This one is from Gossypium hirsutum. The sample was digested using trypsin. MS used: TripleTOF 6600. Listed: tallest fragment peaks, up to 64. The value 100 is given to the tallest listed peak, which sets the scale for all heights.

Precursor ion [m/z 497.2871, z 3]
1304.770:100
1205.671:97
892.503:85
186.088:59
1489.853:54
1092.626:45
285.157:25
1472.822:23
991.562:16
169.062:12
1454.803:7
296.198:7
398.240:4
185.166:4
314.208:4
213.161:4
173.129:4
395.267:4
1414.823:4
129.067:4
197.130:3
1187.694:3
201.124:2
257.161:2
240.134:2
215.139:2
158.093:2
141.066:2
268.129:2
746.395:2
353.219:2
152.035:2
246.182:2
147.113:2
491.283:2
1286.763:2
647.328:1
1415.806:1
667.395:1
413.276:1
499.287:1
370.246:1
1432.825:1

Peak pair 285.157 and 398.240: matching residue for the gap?
The two peaks differ by 113.083; this matches leucine or isoleucine (L/I), residue mass 113.084.

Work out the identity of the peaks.
ion	m/z
y1	147.113
a2	158.093
b2-NH3	169.062
y3++	173.129
internal VI-CO	185.166
b2	186.088
internal VP	197.130
internal TV	201.124
internal VI	213.161
internal IT	215.139
y2	246.182
a3	257.161
b3-NH3	268.129
b3	285.157
internal VIT-H2O	296.198
internal VIT	314.208
a4	370.246
b4	398.240
internal VITV	413.276
precursor-H2O+++	491.283
b5	499.287
internal PQNHAV	647.328
y6	667.395
y8	892.503
y9	991.562
y10	1092.626
y11-H2O	1187.694
y12-H2O	1286.763
y12	1304.770
y13-H2O	1414.823
y13-NH3	1415.806
y13	1432.825
precursor	1489.853

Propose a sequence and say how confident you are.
{"GQVITVPQNHAVVK": 0.99}

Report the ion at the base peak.
That peak, m/z 1304.770, is y12: the last 12 residues (VITVPQNHAVVK), charge 1+.

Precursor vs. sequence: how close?
Calculated m/z 497.2877 implies an error of -1.2 ppm.

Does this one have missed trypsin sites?
No missed cleavages.